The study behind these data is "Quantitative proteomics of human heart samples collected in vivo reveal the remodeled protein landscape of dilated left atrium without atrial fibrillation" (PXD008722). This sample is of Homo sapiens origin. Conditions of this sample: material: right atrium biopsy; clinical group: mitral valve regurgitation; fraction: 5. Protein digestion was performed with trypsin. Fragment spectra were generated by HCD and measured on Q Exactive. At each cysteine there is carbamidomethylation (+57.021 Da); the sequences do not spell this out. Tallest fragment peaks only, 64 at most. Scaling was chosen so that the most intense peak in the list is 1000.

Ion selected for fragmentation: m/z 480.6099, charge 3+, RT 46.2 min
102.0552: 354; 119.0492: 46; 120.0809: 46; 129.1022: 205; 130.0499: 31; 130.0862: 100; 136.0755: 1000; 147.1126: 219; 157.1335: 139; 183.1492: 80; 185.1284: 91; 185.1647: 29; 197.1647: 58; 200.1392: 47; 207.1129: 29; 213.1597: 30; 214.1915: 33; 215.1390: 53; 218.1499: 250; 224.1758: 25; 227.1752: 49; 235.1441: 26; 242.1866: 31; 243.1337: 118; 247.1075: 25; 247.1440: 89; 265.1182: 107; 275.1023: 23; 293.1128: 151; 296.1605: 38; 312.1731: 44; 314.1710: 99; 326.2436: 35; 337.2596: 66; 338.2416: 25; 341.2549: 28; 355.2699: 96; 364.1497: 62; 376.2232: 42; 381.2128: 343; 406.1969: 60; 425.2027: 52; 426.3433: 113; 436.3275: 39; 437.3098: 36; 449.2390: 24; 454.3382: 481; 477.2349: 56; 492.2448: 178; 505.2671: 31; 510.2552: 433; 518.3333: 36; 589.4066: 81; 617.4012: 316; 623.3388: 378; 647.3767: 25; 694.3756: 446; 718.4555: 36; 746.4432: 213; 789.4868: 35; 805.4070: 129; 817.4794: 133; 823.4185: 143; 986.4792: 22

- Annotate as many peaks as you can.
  {"Y immonium": 136.0755, "b4+": 454.3382, "y6+": 694.3756, "y4+": 510.2552, "y5+": 623.3388, "E immonium": 102.0552, "y3+": 381.2128, "b5+": 617.4012, "y2+": 218.1499, "y1+": 147.1126, "b6+": 746.4432, "y1-H2O+": 129.1022, "y4-H2O+": 492.2448, "int. YE": 293.1128, "y7+": 823.4185, "int. AL-CO": 157.1335, "b7+": 817.4794, "y7-H2O+": 805.4070, "int. LE": 243.1337, "a4+": 426.3433, "int. YE-CO": 265.1182, "y1-NH3+": 130.0862, "int. EAL": 314.1710, "b3+": 355.2699, "int. AL": 185.1284, "a5+": 589.4066, "b3-H2O+": 337.2596, "int. YEA": 364.1497, "int. LEY": 406.1969, "int. YEAL": 477.2349, "int. LE-CO": 215.1390, "int. LL": 227.1752, "y2-H2O+": 200.1392, "y5++": 312.1731, "int. LVY": 376.2232, "b4-H2O+": 436.3275, "int. EAL-H2O": 296.1605, "b4-NH3+": 437.3098, "a7+": 789.4868, "int. LLV": 326.2436, "a2+": 214.1915, "int. LVYE": 505.2671, "b2+": 242.1866, "int. LV": 213.1597, "int. LV-CO": 185.1647, "b3-NH3+": 338.2416, "b2-H2O+": 224.1758, "int. YE-H2O": 275.1023, "y8+": 986.4792}

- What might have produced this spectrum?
  1. KLLVYEALEYAK | 99%

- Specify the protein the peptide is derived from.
  Regulator of microtubule dynamics protein 1 (RMDN1, Q96DB5), residues 140 to 151.